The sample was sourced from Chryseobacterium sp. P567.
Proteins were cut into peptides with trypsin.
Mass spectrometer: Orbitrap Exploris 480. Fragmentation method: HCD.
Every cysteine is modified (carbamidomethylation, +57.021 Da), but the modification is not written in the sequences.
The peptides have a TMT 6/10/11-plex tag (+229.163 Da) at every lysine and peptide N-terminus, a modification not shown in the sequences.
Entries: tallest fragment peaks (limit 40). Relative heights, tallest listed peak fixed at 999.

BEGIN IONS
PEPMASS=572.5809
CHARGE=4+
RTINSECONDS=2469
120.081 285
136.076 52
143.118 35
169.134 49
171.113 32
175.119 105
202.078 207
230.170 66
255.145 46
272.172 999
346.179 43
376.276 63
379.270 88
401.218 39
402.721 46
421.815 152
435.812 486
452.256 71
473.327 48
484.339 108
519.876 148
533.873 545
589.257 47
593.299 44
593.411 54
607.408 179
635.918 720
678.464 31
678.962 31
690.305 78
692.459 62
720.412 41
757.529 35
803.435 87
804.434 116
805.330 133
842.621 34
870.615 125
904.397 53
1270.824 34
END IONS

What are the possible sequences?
{"KLGIPVFGIVDTN(+0.98)SDPR": "90%"}

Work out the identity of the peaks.
120.081 → immonium F
143.118 → internal LG-CO
171.113 → internal LG
175.119 → y1
230.170 → whole tag
255.145 → y2-NH3
272.172 → y2
379.270 → b3 2+
401.218 → internal PVFG
435.812 → b4 2+
484.339 → b5 2+
533.873 → b6 2+
589.257 → y5
607.408 → b7 2+
635.918 → b8 2+
690.305 → y6
692.459 → b9 2+
757.529 → b3
805.330 → y7
842.621 → a4
870.615 → b4
904.397 → y8
1270.824 → b8